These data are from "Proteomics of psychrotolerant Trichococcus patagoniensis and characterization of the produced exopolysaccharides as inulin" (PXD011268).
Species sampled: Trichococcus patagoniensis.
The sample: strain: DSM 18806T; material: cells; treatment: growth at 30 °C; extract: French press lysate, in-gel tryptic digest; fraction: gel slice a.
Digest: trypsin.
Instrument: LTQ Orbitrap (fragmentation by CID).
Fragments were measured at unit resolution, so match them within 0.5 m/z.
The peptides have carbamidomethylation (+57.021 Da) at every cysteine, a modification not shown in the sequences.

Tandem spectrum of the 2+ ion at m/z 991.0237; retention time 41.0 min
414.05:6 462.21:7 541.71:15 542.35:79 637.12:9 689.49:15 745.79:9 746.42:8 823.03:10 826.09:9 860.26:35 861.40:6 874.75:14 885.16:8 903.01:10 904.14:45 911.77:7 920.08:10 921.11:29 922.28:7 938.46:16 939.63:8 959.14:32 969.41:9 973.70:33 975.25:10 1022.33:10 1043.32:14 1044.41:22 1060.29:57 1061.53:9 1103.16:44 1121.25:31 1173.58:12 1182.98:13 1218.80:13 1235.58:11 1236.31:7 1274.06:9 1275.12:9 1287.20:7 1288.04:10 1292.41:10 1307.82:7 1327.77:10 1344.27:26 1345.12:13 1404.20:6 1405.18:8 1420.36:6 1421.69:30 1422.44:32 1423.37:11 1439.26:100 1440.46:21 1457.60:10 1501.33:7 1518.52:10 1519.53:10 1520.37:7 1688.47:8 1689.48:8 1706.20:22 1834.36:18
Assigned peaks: y5+ at 542.35 | b5+ at 637.12 | y7+ at 746.42 | y8+ at 860.26 | y8+ isotope at 861.40 | y16++ at 874.75 | b8-H2O+ at 903.01 | b8-NH3+ at 904.14 | b8+ at 921.11 | b8+ isotope at 922.28 | y9+ at 959.14 | b9+ at 1022.33 | y10-NH3+ at 1043.32 | y10+ at 1060.29 | b10-H2O+ at 1103.16 | b10+ at 1121.25 | y11+ at 1173.58 | b12+ at 1292.41 | y13+ at 1344.27 | y13+ isotope at 1345.12 | b13-NH3+ at 1422.44 | b13-NH3+ isotope at 1423.37 | b13+ at 1439.26 | y14+ at 1457.60 | b14-H2O+ at 1518.52 | b14-NH3+ at 1519.53 | b14-NH3+ isotope at 1520.37 | b16-H2O+ at 1688.47
Rank 1: TMQYIGNITVNGFPGIQK - high
Modifications: none | Formula: C89H141N23O26S | Matched intensity: 62% | Protein match: Pyruvate carboxylase (C8U37_10548, A0A2T5IMW3)